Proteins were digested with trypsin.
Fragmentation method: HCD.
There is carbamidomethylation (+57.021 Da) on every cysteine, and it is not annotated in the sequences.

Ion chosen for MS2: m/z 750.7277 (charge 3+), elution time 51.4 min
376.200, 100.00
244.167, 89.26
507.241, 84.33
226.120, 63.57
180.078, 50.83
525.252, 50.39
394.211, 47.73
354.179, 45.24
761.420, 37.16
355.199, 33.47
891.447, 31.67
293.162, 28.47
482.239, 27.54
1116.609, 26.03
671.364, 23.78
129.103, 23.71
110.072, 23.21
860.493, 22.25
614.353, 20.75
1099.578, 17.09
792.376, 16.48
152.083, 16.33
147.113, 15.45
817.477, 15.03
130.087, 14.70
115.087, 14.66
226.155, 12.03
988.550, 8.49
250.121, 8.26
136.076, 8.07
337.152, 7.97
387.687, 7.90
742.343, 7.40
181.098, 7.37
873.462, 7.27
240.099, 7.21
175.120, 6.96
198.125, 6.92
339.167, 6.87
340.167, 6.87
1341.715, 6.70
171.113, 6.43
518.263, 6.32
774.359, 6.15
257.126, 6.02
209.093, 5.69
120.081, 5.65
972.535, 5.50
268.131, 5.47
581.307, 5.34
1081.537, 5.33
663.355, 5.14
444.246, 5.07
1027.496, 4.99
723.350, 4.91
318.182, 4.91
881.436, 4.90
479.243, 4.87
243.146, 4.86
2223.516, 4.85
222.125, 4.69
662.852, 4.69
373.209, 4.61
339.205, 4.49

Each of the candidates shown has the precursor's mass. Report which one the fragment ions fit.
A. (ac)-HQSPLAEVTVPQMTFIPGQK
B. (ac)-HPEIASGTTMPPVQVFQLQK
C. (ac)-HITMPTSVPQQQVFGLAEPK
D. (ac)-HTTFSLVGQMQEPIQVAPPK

(ac)-HITMPTSVPQQQVFGLAEPK (C). b and y ions matched to peaks: 2 for A, 3 for B, 16 for C and 5 for D.

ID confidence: 99%
Fragment annotation: 147.11 -> y1 +K | 244.17 -> y2 +P | 373.21 -> y3 +E | 444.25 -> y4 +A | 614.35 -> y6 +GL | 761.42 -> y7 +F | 860.49 -> y8 +V | 988.55 -> y9 +Q | 1116.61 -> y10 +Q | 1341.72 -> y12 +PQ | 671.36 -> y12++ | 180.08 -> b1 +(ac)-H | 293.16 -> b2 +I | 394.21 -> b3 +T | 525.25 -> b4 +M | 723.35 -> b6 +PT | 129.10 -> y1-H2O | 130.09 -> y1-NH3 | 226.16 -> y2-H2O | 355.20 -> y3-H2O | 1099.58 -> y10-NH3 | 662.85 -> y12-NH3++ | 376.20 -> b3-H2O | 507.24 -> b4-H2O | 792.38 -> b7-H2O | 891.45 -> b8-H2O | 152.08 -> a1 | 171.11 -> int GL | 198.13 -> int PQ-CO | 226.12 -> int PQ | 257.13 -> int QQ | 318.18 -> int FGL | 354.18 -> int PQQ | 482.24 -> int PQQQ | 581.31 -> int PQQQV | 110.07 -> immonium H | 120.08 -> immonium F | 663.36 -> y12-NH3++ isotope